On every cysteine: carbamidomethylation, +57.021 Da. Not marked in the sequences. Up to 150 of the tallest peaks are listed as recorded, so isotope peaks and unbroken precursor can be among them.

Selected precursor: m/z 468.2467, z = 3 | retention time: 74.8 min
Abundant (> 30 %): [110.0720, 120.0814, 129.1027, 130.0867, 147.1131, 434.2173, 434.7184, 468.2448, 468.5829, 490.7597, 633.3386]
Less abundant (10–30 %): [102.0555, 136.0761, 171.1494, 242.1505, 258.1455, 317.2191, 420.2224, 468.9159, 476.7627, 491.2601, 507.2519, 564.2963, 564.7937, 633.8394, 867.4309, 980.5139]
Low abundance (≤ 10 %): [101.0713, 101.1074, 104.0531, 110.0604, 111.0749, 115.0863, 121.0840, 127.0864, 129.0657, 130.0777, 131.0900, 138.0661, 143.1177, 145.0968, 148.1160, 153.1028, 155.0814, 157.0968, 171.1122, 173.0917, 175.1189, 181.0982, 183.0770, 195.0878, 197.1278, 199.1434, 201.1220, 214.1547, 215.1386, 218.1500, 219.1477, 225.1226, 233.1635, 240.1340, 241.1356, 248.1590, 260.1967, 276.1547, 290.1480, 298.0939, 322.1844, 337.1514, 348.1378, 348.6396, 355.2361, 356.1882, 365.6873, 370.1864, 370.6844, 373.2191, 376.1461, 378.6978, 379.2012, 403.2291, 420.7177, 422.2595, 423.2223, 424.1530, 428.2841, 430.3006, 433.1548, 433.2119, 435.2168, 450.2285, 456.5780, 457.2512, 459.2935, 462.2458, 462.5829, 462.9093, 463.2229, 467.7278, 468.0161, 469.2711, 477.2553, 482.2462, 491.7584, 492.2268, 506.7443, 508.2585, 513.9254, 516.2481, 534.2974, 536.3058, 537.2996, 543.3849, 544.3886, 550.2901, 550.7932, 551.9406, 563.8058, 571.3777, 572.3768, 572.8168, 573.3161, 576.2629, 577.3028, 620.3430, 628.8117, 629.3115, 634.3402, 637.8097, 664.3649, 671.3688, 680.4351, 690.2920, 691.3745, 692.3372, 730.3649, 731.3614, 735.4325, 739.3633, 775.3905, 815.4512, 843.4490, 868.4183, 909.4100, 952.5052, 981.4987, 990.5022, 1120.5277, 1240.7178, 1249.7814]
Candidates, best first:
* HGGRTMVQLFEK, very high, 99%
PTMs: none
Theoretical neutral mass: 1401.7187 Da
Explained intensity: 70%
Backbone bonds with an ion: 7 of 11
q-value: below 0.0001
Protein's organism: Mus musculus
Fragment annotation: 101.07 -> immonium Q; 101.11 -> immonium K; 102.06 -> immonium E; 104.05 -> immonium M; 110.07 -> immonium H; 111.07 -> immonium H M+1; 120.08 -> immonium F; 121.08 -> immonium F M+1; 129.10 -> y1-H2O; 130.09 -> y1-NH3; 131.09 -> y1-NH3 M+1; 147.11 -> y1; 148.12 -> y1 M+1; 195.09 -> b2; 214.15 -> int. QL-CO; 242.15 -> int. QL; 258.15 -> y2-H2O; 276.15 -> y2; 370.19 -> b7(2+); 370.68 -> b7(2+) M+1; 373.22 -> y6-H2O(2+); 423.22 -> y3; 434.22 -> b8(2+); 434.72 -> b8(2+) M+1; 435.22 -> b8(2+) M+2; 462.25 -> prec-H2O(3+); 462.58 -> prec-H2O(3+) M+1; 468.24 -> prec(3+); 468.58 -> prec(3+) M+1; 468.92 -> prec(3+) M+2; 482.25 -> b9-NH3(2+); 490.76 -> b9(2+); 491.26 -> b9(2+) M+1; 491.76 -> b9(2+) M+2; 492.23 -> b5-NH3; 536.31 -> y4; 564.30 -> b10(2+); 564.79 -> b10(2+) M+1; 628.81 -> b11(2+); 629.31 -> b11(2+) M+1; 633.34 -> y11(2+); 633.84 -> y11(2+) M+1; 634.34 -> y11(2+) M+2; 664.36 -> y5; 739.36 -> b7; 867.43 -> b8; 980.51 -> b9

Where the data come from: This one is from Mus musculus. Conditions of this sample: material: primary hepatocytes; genotype: liver-specific Cluh knockout. Digestion of the proteins employed trypsin. Acquired on Q Exactive with HCD.